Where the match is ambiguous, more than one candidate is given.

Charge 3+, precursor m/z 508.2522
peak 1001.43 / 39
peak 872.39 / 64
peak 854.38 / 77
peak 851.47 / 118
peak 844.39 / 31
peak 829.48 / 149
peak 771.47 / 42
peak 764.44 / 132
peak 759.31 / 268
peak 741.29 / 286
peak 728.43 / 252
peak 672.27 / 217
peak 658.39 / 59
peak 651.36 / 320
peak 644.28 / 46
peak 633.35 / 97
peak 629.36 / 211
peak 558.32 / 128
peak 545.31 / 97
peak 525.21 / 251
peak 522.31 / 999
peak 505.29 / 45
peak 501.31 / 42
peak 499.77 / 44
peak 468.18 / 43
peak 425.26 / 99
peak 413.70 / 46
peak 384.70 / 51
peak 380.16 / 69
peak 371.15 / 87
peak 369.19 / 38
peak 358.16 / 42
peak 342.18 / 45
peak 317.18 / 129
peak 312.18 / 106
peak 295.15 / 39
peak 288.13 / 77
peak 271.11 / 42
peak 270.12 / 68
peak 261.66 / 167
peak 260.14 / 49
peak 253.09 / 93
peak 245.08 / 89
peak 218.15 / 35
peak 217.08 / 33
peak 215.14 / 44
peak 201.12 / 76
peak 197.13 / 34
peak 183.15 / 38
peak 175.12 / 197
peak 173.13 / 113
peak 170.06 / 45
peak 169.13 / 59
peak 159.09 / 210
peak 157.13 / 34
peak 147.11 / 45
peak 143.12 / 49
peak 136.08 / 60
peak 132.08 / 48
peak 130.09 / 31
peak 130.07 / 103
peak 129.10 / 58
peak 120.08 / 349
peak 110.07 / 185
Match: HDNTGFSIEPLHR
Assignment confidence: very strong, 99%
Alternatives: -
PTMs: none; Calculated monoisotopic mass: 1521.7324 Da; Precursor error: +1.5 ppm; Matched intensity: 66%; Bonds covered: 10 of 12; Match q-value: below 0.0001; Protein match: Glucans biosynthesis protein (EHO51_09525, A0A3G8M6Y4); Protein positions: 93-105; Neutral mass: 1521.735 Da; Order not shown by the fragments: H1-D2, N3-T4
Annotated peaks: 110.07 = H immonium | 120.08 = F immonium | 173.13 = int(SI-CO) | 175.12 = y1 | 201.12 = int(SI) | 253.09 = b2 | 261.66 = y4++ | 295.15 = y2-NH3 | 312.18 = y2 | 317.18 = y5-H2O++ | 371.15 = b7-H2O++ | 380.16 = b7++ | 425.26 = y3 | 468.18 = b4 | 499.77 = y8++ | 505.29 = y4-NH3 | 522.31 = y4 | 525.21 = b5 | 633.35 = y5-H2O | 644.28 = a6 | 651.36 = y5 | 672.27 = b6 | 741.29 = b7-H2O | 759.31 = b7 | 764.44 = y6 | 844.39 = a8 | 851.47 = y7 | 854.38 = b8-H2O | 872.39 = b8 | 1001.43 = b9
Apparently also in the isolation window: DELIIEQR [z=2] - 245.08 = b2 | 358.16 = b3 | 545.31 = y4 | 658.39 = y5 | 771.47 = y6

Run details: The sample was sourced from Methylocystis hydrogenophila. The sample: strain: SC2; material: cells. Protein digestion was performed with trypsin. The peptides were measured on Q Exactive.